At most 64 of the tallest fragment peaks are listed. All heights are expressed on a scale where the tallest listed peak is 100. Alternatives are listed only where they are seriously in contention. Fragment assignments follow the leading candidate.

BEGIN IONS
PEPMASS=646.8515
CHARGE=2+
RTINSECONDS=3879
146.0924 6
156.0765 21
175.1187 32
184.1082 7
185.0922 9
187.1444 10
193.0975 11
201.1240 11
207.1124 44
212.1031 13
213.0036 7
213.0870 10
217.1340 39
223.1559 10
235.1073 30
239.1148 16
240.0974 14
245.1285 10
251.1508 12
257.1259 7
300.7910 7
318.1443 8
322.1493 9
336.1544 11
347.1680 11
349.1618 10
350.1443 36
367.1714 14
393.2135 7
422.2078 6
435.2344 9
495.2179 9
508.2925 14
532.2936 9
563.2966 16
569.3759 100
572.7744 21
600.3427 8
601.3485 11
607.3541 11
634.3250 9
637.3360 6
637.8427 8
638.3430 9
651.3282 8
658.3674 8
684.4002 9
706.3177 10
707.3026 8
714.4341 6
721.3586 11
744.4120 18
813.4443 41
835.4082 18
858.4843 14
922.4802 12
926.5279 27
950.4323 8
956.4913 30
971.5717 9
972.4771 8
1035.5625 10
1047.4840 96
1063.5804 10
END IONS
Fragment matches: 175.1187 -> y1 | 212.1031 -> b2-H2O | 213.0870 -> b2-NH3 | 349.1618 -> b3-H2O | 350.1443 -> b3-NH3 | 367.1714 -> b3 | 495.2179 -> internal HIED | 532.2936 -> y9^2 | 569.3759 -> y5 | 637.8427 -> p-H2O^2 | 638.3430 -> p-NH3^2 | 684.4002 -> y6 | 706.3177 -> b6-H2O | 707.3026 -> b6-NH3 | 813.4443 -> y7 | 926.5279 -> y8 | 1063.5804 -> y9
Top candidate: QTHIEDPALIR
Confidence: confident, 99%
Other possibilities: none
Formula: C56H93N17O18
Error: -0.0 ppm
Bond coverage: 6 of 10
Order taken from the database: Q1-T2, P7-I10

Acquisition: The sample was sourced from Rattus norvegicus. Sample details: strain: Sprague-Dawley; material: liver; treatment: none (standard diet alone); dose: 0 mg/kg body weight; medium: standard diet; time: 12 weeks. Digested with trypsin. Acquired on Q Exactive with HCD.